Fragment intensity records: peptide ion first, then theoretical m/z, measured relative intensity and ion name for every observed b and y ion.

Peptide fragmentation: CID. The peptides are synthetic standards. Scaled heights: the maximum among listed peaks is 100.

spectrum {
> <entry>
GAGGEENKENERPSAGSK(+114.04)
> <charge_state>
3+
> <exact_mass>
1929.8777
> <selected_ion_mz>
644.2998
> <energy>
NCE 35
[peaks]
[261.156,22] y1;
[348.188,7] y2;
[405.209,5] y3;
[473.241,2] y8++;
[476.246,2] y4;
[530.263,2] y9++;
[558.234,5] b11++;
[594.784,15] y10++;
[636.284,20] b12++;
[658.831,2] y11++;
[660.331,10] y6;
[715.853,7] y12++;
[728.327,12] b14++;
[763.845,22] b15++;
[780.374,15] y13++;
[792.356,46] b16++;
[816.432,5] y7;
[835.872,100] b17++;
[844.895,44] y14++;
[872.374,2] b9;
[873.406,12] y15++;
[901.917,54] y16++
}

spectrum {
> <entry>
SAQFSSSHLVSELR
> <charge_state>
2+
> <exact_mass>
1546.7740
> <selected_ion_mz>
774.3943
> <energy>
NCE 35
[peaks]
[287.135,14] b3;
[288.203,60] y2;
[417.246,11] y3;
[427.248,4] y7++;
[434.203,14] b4;
[470.764,4] y8++;
[473.225,1] b9++;
[504.278,97] y4;
[514.280,4] y9++;
[521.235,9] b5;
[522.759,5] b10++;
[557.796,15] y10++;
[603.346,73] y5;
[608.267,4] b6;
[630.796,2] b12++;
[631.330,67] y11++;
[687.338,48] b13++;
[695.299,24] b7;
[716.430,54] y6;
[730.878,29] y13++;
[832.358,18] b8;
[853.489,55] y7;
[940.521,51] y8;
[945.442,47] b9;
[1027.553,82] y9;
[1044.511,82] b10;
[1114.585,100] y10;
[1131.543,9] b11;
[1260.585,40] b12;
[1261.654,76] y11;
[1373.670,12] b13;
[1389.712,2] y12
}

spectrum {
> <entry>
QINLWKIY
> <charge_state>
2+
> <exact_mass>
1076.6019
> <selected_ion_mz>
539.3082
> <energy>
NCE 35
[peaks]
[182.081,44] y1;
[242.150,20] b2;
[295.165,31] y2;
[356.193,6] b3;
[392.229,7] b6++;
[418.737,4] y6++;
[423.260,100] y3;
[448.771,47] b7++;
[469.277,14] b4;
[475.279,3] y7++;
[609.340,81] y4;
[655.356,24] b5;
[722.424,14] y5;
[783.451,25] b6;
[836.466,56] y6;
[896.535,58] b7;
[949.551,9] y7
}

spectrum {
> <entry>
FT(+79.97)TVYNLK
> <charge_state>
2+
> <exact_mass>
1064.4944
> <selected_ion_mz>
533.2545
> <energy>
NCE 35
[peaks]
[260.197,13] y2;
[318.689,2] y5++;
[329.090,32] b2;
[369.213,3] y6++;
[374.240,23] y3;
[430.137,29] b3;
[537.303,8] y4;
[636.372,40] y5;
[692.269,3] b5;
[737.419,100] y6;
[806.312,5] b6;
[918.433,12] y7;
[919.396,5] b7
}

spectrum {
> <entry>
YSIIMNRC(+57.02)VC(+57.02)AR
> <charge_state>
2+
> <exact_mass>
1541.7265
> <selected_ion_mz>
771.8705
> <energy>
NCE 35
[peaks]
[246.156,7] y2;
[251.103,11] b2;
[364.187,22] b3;
[406.187,30] y3;
[411.197,7] y6++;
[468.219,7] y7++;
[477.271,22] b4;
[505.255,22] y4;
[533.739,19] y8++;
[569.281,4] b9++;
[590.281,22] y9++;
[608.311,7] b5;
[646.823,30] y10++;
[649.296,7] b10++;
[665.286,100] y5;
[684.815,4] b11++;
[690.339,15] y11++;
[722.354,4] b6;
[821.387,7] y6;
[878.455,37] b7;
[935.430,7] y7;
[1038.486,15] b8;
[1066.470,7] y8;
[1137.554,56] b9;
[1297.585,19] b10;
[1368.622,52] b11
}

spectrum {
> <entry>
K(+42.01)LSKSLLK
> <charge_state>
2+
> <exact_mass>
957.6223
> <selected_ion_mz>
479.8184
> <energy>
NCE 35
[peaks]
[147.113,15] y1;
[260.197,12] y2;
[284.197,19] b2;
[350.224,8] b6++;
[371.229,13] b3;
[373.281,4] y3;
[394.766,2] y7++;
[406.766,3] b7++;
[460.313,10] y4;
[499.324,3] b4;
[586.356,3] b5;
[588.408,11] y5;
[675.440,100] y6;
[699.440,30] b6;
[788.524,11] y7;
[812.524,76] b7
}

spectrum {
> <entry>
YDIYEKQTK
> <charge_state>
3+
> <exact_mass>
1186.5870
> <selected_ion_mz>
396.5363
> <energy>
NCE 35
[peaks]
[147.113,2] y1;
[252.661,1] y4++;
[279.098,9] b2;
[376.219,3] y3;
[455.256,46] y7++;
[504.314,5] y4;
[512.769,100] y8++;
[521.248,1] b8++;
[633.357,2] y5;
[796.420,2] y6
}

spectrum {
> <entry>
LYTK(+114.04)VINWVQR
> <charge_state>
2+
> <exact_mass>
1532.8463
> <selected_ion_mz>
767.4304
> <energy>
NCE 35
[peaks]
[277.155,2] b2;
[303.178,16] y2;
[360.208,9] b5++;
[378.202,4] b3;
[402.246,30] y3;
[408.230,2] y6++;
[416.750,31] b6++;
[473.771,4] b7++;
[566.811,2] b8++;
[578.833,43] y8++;
[588.325,42] y4;
[616.345,6] b9++;
[620.340,43] b4;
[629.357,61] y9++;
[680.375,5] b10++;
[702.368,100] y5;
[710.888,54] y10++;
[719.409,52] b5;
[815.452,82] y6;
[832.493,43] b6;
[914.521,51] y7;
[946.536,16] b7;
[1132.615,18] b8;
[1156.659,10] y8;
[1231.683,12] b9;
[1257.706,8] y9;
[1359.742,13] b10
}

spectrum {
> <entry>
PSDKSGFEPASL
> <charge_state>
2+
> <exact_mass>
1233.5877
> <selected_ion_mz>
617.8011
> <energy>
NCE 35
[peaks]
[219.134,8] y2;
[290.171,2] y3;
[300.119,5] b3;
[387.224,49] y4;
[424.693,2] b8++;
[428.214,9] b4;
[468.245,2] y9++;
[473.219,6] b9++;
[508.738,35] b10++;
[515.246,4] b5;
[516.266,10] y5;
[525.759,2] y10++;
[552.254,57] b11++;
[572.267,4] b6;
[719.336,21] b7;
[720.356,10] y7;
[807.388,6] y8;
[848.378,100] b8;
[935.483,6] y9;
[945.431,2] b9;
[1016.468,18] b10;
[1050.510,8] y10;
[1103.500,2] b11;
[1137.542,7] y11
}

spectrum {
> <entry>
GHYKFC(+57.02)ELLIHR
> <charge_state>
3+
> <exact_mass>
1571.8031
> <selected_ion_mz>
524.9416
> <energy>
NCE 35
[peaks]
[175.119,11] y1;
[195.088,31] b2;
[213.135,4] y3++;
[269.677,6] y4++;
[312.178,21] y2;
[326.219,8] y5++;
[358.151,12] b3;
[390.740,3] y6++;
[397.176,18] b6++;
[425.262,76] y3;
[461.697,14] b7++;
[470.755,10] y7++;
[486.246,4] b4;
[518.239,26] b8++;
[538.346,58] y4;
[544.289,10] y8++;
[574.781,50] b9++;
[608.337,31] y9++;
[631.324,12] b10++;
[633.314,6] b5;
[651.430,21] y5;
[689.869,100] y10++;
[699.853,19] b11++;
[780.473,10] y6;
[793.345,3] b6;
[922.388,7] b7;
[940.503,1] y7;
[1035.472,4] b8;
[1087.572,6] y8;
[1261.640,1] b10
}

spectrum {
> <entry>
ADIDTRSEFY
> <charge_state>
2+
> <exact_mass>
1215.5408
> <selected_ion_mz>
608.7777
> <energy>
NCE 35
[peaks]
[182.081,18] y1;
[187.071,2] b2;
[300.155,8] b3;
[329.150,65] y2;
[415.182,10] b4;
[444.707,3] b8++;
[458.192,2] y3;
[516.230,56] b5;
[518.241,80] b9++;
[545.224,10] y4;
[573.259,3] y9++;
[672.331,22] b6;
[701.325,12] y5;
[759.363,7] b7;
[802.373,27] y6;
[888.406,95] b8;
[917.400,48] y7;
[1030.484,12] y8;
[1035.474,100] b9
}

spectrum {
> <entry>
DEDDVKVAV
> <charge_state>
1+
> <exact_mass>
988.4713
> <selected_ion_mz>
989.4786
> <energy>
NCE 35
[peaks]
[360.104,2] b3;
[416.287,7] y4;
[475.131,10] b4;
[515.355,5] y5;
[574.199,33] b5;
[630.382,2] y6;
[702.294,10] b6;
[745.409,3] y7;
[801.362,100] b7;
[872.400,45] b8;
[874.452,11] y8
}

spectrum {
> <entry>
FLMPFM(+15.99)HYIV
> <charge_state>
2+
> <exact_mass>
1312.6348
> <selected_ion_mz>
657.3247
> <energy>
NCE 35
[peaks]
[261.160,35] b2;
[392.200,16] b3;
[413.202,7] y6++;
[461.728,5] y7++;
[527.248,56] y8++;
[531.293,4] y4;
[542.243,25] b8++;
[583.790,4] y9++;
[598.785,100] b9++;
[636.321,2] b5;
[678.328,2] y5;
[783.357,4] b6;
[920.416,2] b7;
[922.449,84] y7;
[1053.490,28] y8;
[1083.479,7] b8;
[1196.563,4] b9
}